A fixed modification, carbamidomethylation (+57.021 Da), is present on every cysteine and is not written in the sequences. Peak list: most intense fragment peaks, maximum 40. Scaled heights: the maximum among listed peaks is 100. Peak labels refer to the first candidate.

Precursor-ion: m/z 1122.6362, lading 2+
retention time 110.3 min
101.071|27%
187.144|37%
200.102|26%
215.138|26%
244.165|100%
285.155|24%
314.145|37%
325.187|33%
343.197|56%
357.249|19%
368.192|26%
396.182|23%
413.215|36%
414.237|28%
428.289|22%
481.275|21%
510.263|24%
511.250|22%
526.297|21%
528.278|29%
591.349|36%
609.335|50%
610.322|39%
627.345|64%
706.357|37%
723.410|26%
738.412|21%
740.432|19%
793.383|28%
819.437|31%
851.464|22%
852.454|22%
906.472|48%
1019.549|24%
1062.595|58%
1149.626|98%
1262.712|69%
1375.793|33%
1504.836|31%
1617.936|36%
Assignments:
| m/z | ion |
|---|---|
| 244.165 | y2 |
| 1149.626 | y10 |
| 1262.712 | y11 |
| 627.345 | b6 |
| 1062.595 | y9 |
| 343.197 | b3 |
| 609.335 | b6-H2O |
| 610.322 | b6-NH3 |
| 187.144 | a2 |
| 706.357 | internal PNLFYA |
| 314.145 | internal QAN |
| 413.215 | internal QANV |
| 1617.936 | y14 |
| 591.349 | y5 |
| 325.187 | b3-H2O |
| 1375.793 | y12 |
| 1504.836 | y13 |
| 528.278 | b5 |
| 414.237 | b4 |
| 101.071 | imm(Q) |
| 215.138 | b2 |
| 200.102 | internal QA |
| 285.155 | internal ANV |
| 510.263 | b5-H2O |
| 511.250 | b5-NH3 |
| 851.464 | b8-H2O |
| 428.289 | y4 |
| 738.412 | y6 |
| 740.432 | b7 |
| 357.249 | y3 |
Proposed sequence: TIQANVLEIISPNLFYALPK
Confidence: confident
Error: +0.6 ppm | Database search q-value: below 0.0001 | Protein: Tudor domain-containing protein 1 (TDRD1, Q9BXT4) | Protein positions: 941-960 | Protein's organism: Homo sapiens | Observed mass: 2243.258 Da

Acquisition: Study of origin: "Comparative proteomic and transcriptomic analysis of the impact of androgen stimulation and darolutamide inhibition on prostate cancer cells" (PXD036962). The sample was sourced from Homo sapiens. Sample conditions: strain: VCaP; material: prostate cancer cell line. Peptides were generated by digestion with trypsin. Run on Q Exactive Plus, fragmented with HCD.